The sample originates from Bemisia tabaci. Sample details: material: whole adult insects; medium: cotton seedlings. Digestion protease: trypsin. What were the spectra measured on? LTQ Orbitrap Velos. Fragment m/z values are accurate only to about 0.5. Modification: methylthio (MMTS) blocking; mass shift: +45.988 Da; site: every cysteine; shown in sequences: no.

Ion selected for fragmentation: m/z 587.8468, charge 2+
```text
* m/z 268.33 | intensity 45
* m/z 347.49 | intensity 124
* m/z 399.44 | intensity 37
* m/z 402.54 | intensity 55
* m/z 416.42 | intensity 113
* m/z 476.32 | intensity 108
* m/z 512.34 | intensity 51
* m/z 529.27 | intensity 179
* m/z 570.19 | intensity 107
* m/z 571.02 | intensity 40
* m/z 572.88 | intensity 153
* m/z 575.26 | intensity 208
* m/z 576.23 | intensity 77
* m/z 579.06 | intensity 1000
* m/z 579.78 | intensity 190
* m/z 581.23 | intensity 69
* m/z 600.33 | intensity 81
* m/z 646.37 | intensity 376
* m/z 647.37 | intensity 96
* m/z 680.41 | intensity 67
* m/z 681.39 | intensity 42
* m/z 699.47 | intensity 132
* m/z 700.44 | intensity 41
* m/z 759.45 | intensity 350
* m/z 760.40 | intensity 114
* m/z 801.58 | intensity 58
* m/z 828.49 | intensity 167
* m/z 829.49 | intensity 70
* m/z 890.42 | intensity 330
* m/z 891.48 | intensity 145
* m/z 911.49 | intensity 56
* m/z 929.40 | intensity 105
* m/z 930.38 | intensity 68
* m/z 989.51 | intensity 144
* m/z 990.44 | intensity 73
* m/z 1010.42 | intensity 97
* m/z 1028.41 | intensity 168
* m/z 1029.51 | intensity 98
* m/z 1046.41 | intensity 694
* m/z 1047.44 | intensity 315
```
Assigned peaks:
- y3, 347.49
- y4, 476.32
- y5, 575.26
- y6, 646.37
- y7, 759.45
- y8, 890.42
- y9, 989.51
- y10, 1046.41
- b4, 416.42
- b5, 529.27
- b6, 600.33
- b7, 699.47
- b8, 828.49
- b9, 929.40
- b10, 1028.41
- b3-17, 268.33
- b5-17, 512.34
- b9-18, 911.49
- b10-18, 1010.42
- parent-18^2, 579.06
- y5 M+1, 576.23
- y6 M+1, 647.37
- b7 M+1, 700.44
- y7 M+1, 760.40
- b8 M+1, 829.49
- y8 M+1, 891.48
- b9 M+1, 930.38
- y9 M+1, 990.44
- b10 M+1, 1029.51
- y10 M+1, 1047.44
Sequence: KGVMLAVETVK [secure, 99%]
Chemical formula: C52H95N13O15S; Precursor error: -0.1 ppm; Share of listed intensity explained: 87%; Backbone bonds with an ion: 10 of 10; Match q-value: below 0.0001; Residues the ladder does not order: none